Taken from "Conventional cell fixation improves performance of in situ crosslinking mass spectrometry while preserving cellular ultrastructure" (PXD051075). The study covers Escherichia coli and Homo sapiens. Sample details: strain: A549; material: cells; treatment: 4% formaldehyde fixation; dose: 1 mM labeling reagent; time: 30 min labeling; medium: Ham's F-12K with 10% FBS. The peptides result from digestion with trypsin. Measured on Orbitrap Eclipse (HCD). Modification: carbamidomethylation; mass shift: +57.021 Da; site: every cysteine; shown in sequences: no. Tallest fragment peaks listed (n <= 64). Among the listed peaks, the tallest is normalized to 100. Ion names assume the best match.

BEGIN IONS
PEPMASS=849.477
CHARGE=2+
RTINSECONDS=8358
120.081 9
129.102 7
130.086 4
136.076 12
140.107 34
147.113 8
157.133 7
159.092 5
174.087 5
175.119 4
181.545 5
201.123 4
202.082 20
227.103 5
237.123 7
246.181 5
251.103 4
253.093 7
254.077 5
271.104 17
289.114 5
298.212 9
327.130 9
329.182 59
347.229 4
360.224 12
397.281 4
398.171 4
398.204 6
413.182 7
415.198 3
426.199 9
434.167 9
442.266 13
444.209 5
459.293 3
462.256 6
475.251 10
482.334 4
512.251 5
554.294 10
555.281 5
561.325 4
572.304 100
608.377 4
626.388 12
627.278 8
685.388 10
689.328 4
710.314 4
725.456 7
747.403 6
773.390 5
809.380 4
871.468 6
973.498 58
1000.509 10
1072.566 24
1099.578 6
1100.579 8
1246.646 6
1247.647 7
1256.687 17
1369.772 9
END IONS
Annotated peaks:
147.113	y1 +K
246.181	y2 +V
347.229	y3 +T
462.256	y4 +D
561.325	y5 +V
747.403	y6 +W
973.498	y8 +PE
1072.566	y9 +V
1256.687	y10 +K(prop)
1369.772	y11 +L
685.388	y11++
329.182	b3 +SGK(prop)
442.266	b4 +L
626.388	b5 +K(prop)
725.456	b6 +V
129.102	y1-H2O
130.086	y1-NH3
608.377	b5-H2O
397.281	int. LK(prop)V
413.182	int. PEW
415.198	int. EWV
482.334	int. K(prop)LK(prop)
512.251	int. VPEW
627.278	int. PEWVD
159.092	immonium W
Top candidate: SGK(prop)LK(prop)VPEWVDTVK
P(correct): 0.90
PTMs: propionylation on K3 and propionylation on K5 | Elemental formula: C79H128N18O23 | Calculated mass: 1696.9400 Da | Bonds covered: 10 of 13 | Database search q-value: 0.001 | Observed mass: 1696.939 Da | Stretches of unproven order: S1-K3, P7-E8